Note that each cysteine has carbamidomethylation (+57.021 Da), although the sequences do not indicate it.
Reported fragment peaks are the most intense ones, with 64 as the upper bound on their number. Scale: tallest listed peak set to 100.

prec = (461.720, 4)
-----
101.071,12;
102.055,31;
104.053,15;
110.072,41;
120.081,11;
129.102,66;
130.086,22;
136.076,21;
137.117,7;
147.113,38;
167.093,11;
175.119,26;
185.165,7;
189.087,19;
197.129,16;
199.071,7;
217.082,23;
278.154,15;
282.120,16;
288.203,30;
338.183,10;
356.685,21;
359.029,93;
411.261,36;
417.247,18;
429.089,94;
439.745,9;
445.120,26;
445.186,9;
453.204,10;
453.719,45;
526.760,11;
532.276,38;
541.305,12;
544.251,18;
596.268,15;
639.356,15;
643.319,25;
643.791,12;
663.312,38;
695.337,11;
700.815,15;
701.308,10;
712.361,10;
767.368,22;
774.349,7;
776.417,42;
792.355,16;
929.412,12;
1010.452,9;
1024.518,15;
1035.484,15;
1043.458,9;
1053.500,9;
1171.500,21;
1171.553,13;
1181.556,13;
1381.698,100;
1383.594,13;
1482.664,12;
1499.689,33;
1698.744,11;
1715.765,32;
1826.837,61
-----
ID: KSEVNDKNHEMDEIR
Estimated confidence: confident, 99%
PTMs: none | Elemental formula: C74H122N24O29S | Measured neutral mass: 1842.851 Da | Order not fixed by the main ion series: S2-E3
Matched peaks: 102.06 = immonium E; 104.05 = immonium M; 110.07 = immonium H; 175.12 = y1+; 288.20 = y2+; 417.25 = y3+; 526.76 = b9++; 532.28 = y4+; 643.79 = y10++; 663.31 = y5+; 700.82 = y11++; 774.35 = y6-H2O+; 792.36 = y6+; 929.41 = y7+; 1035.48 = b9-NH3+; 1043.46 = y8+; 1171.55 = y9+; 1181.56 = b10+; 1383.59 = y11-NH3+; 1482.66 = y12-NH3+; 1499.69 = y12+; 1698.74 = y14-NH3+; 1715.77 = y14+

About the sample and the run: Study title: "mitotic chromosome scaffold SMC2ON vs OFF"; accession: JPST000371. Species sampled: Gallus gallus. The study compares the protein composition of mitotic chromosome scaffolds from chicken cells with the condensin subunit SMC2 switched on or off. It uses SILAC labelling so that both conditions are mixed and quantified within the same runs. The peptides result from digestion with trypsin. Run on LTQ Orbitrap Velos.